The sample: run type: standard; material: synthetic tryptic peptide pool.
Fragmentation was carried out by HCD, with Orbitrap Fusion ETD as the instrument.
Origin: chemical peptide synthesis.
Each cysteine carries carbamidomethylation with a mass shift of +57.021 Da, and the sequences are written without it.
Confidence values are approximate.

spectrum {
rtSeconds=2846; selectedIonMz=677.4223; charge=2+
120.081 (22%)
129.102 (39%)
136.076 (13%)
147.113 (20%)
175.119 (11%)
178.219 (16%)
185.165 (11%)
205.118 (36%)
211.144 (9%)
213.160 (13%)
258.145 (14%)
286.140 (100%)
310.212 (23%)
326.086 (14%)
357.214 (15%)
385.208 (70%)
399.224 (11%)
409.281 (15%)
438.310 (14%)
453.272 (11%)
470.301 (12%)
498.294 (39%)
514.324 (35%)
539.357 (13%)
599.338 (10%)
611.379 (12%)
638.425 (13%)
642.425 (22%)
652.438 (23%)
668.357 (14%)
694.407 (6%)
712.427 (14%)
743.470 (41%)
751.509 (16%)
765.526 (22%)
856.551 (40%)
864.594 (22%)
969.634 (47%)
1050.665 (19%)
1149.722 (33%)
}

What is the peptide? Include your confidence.
GDIVILTKPLVVS 0.99

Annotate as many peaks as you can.
y2 = 205.118, y5 = 514.324, y6 = 642.425, y7 = 743.470, y8 = 856.551, y9 = 969.634, b3 = 286.140, b4 = 385.208, b5 = 498.294, b6 = 611.379, b7 = 712.427, b10 = 1050.665, b11 = 1149.722, b7-H2O = 694.407, a3 = 258.145, a4 = 357.214, a5 = 470.301, int(IV-CO) = 185.165, int(PL) = 211.144, int(IV) = 213.160, int(PLV) = 310.212, int(PLVV) = 409.281, int(KPLV) = 438.310

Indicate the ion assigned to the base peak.
m/z 286.140 = b3; the first 3 residues (GDI), charge 1+.

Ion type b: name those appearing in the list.
b3, b4, b5, b6, b7, b10 and b11.

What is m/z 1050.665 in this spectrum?
The signal at m/z 1050.665 is annotated b10: the first 10 residues (GDIVILTKPL), charge 1+.

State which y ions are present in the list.
y2, y5, y6, y7, y8 and y9.